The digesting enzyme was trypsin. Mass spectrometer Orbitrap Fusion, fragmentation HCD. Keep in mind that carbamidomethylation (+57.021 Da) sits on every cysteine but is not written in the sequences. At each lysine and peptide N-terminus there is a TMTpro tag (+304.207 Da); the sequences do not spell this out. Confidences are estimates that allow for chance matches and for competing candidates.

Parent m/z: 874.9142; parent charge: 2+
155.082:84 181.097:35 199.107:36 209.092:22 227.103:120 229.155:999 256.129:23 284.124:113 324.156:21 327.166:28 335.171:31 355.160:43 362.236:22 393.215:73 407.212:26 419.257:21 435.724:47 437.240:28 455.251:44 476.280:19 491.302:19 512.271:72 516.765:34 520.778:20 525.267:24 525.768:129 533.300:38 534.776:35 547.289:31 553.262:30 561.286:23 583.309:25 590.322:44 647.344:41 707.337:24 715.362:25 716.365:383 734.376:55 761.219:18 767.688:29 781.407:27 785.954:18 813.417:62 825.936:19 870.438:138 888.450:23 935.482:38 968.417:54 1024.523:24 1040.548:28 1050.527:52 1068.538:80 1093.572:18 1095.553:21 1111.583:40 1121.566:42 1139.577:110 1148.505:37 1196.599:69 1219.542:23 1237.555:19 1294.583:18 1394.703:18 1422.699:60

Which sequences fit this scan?
GGGGGGS(ph)PGPTAGPEPL
Estimated probability: 0.99

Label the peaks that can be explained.
y2 229.155
y4 455.251
y5 512.271
y6 583.309
y8 781.407
y10 935.482
b1 362.236
b2 419.257
b3 476.280
b4 533.300
b5 590.322
b6 647.344
b9 968.417
b12 1237.555
b13 1294.583
y4-H2O 437.240
b7-H3PO4 716.365
b8-H3PO4 813.417
b9-H3PO4 870.438
b11-H3PO4 1068.538
b11-H2O 1148.505
b12-H3PO4 1139.577
b12-H2O 1219.542
b13-H3PO4 1196.599
b15-H3PO4 1422.699
internal-PG 155.082
internal-PT-H2O 181.097
internal-PT 199.107
internal-PE-H2O 209.092
internal-PE 227.103
internal-GPT 256.129
internal-GPE 284.124
internal-PEP 324.156
internal-GPTA 327.166
internal-AGPE 355.160
internal-PTAGPE 553.262

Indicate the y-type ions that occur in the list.
y2, y4, y5, y6, y8 and y10.